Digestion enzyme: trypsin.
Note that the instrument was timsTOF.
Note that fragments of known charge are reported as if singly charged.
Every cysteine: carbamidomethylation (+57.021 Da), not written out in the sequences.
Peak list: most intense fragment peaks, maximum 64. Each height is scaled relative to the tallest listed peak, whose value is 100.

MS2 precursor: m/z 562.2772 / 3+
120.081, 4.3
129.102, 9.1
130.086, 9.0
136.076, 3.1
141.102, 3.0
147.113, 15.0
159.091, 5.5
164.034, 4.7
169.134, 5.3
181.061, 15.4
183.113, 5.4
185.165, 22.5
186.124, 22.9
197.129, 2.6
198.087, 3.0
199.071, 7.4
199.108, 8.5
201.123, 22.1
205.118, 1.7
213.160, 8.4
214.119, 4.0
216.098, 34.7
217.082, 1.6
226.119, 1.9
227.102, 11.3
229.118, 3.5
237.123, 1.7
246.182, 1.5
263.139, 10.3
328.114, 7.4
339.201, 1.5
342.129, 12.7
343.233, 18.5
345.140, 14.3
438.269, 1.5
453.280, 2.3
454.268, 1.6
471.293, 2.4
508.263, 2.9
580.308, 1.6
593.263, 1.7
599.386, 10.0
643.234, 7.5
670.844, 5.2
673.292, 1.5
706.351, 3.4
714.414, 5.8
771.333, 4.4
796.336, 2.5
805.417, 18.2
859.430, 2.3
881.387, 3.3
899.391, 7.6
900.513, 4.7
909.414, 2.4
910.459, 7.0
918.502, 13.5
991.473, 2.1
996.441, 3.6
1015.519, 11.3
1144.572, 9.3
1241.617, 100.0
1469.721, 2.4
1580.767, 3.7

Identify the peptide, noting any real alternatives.
SQEVPEDWDKQPVK 99%

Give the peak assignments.
y1 = 147.113 | y2 = 246.182 | y3 = 343.233 | y4 = 471.293 | y5 = 599.386 | y6 = 714.414 | y8 = 1015.519 | y8(2+) = 508.263 | y9 = 1144.572 | y10 = 1241.617 | y11(2+) = 670.844 | y12 = 1469.721 | b2 = 216.098 | b3 = 345.140 | y1-H2O = 129.102 | y1-NH3 = 130.086 | y4-H2O = 453.280 | y4-NH3 = 454.268 | y13-NH3 = 1580.767 | b2-H2O = 198.087 | b2-NH3 = 199.071 | b3-NH3 = 328.114 | internal VP-CO = 169.134 | internal VP = 197.129 | internal PE-CO = 199.108 | internal EV-CO = 201.123 | internal QP = 226.119 | internal PE = 227.102 | internal EV = 229.118 | internal PED = 342.129 | internal PEDWD = 643.234 | internal PEDWDK = 771.333 | Imm-W = 159.091